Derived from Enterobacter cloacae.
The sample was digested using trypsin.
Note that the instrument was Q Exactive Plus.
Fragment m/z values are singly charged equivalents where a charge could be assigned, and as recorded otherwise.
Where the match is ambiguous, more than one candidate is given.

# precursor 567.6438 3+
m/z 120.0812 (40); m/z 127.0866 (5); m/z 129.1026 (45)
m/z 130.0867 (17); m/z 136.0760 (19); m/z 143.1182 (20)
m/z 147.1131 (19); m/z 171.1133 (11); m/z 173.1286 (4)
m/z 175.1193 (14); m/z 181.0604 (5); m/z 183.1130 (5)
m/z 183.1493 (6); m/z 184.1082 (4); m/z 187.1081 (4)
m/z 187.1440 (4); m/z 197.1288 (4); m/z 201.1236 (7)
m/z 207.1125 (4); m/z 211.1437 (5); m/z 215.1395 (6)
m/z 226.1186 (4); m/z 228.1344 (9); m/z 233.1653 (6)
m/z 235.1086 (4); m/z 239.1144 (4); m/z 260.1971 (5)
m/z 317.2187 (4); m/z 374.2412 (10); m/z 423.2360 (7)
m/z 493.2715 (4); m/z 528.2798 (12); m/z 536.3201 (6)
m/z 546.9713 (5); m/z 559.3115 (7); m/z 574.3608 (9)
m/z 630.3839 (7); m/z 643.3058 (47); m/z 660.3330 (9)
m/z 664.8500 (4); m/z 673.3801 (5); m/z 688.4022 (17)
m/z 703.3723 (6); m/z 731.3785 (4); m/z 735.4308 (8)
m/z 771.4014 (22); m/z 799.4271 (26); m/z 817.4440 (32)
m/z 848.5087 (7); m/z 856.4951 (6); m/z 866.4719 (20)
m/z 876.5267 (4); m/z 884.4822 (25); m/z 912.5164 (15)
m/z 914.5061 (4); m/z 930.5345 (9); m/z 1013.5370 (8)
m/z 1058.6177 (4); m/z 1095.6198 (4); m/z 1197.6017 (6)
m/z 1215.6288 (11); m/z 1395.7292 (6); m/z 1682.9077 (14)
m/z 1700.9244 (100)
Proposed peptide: (+27.99)-TRELDKLENSLGGIK (prob. 80%); or T(+27.99)RELDKLENSLGGIK (prob. 5%)
The peaks do not settle the modification site.
Protein: Small ribosomal subunit protein uS2 (rpsB, A0A176X538) | Position in protein: 138-152 | Neutral mass: 1699.910 Da
Marked peaks, taking the likeliest candidate:
mz,ion
147.1131,y1
260.1971,y2
317.2187,y3
374.2412,y4
574.3608,y6
688.4022,y7
817.4440,y8
930.5345,y9
1058.6177,y10
528.2798,b4
643.3058,b5
771.4014,b6
884.4822,b7
1013.5370,b8
129.1026,y1-H2O
130.0867,y1-NH3
799.4271,y8-H2O
912.5164,y9-H2O
866.4719,b7-H2O
856.4951,a7
1700.9244,prec
228.1344,int(LGG)